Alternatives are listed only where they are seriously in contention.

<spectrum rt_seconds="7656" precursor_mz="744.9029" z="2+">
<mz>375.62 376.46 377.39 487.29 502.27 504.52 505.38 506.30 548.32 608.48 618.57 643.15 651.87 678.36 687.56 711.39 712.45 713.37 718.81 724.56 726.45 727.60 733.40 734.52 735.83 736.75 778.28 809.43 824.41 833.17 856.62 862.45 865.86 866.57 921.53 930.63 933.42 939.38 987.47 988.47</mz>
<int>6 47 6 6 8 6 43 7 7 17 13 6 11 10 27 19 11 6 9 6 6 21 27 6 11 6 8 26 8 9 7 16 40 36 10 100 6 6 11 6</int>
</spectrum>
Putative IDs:
1. TLGMVYIYDGK(tmt) [55%]
Fragment annotation:
502.27 b5
548.32 y3
711.39 y4
712.45 y4 13C
735.83 precursor-H2O²⁺
778.28 b7
824.41 y5
987.47 y6
988.47 y6 13C

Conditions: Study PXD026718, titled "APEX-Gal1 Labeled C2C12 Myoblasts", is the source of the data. Origin (species): Mus musculus. Recorded for this sample: strain: C2C12; material: myoblast cells; treatment: APEX-galectin-1 proximity labeling; extract: streptavidin enrichment of biotinylated proteins. Peptides were generated by digestion with trypsin. Fragment spectra were generated by CID and measured on Orbitrap Fusion. Expect fragment mass errors of up to 0.5 m/z.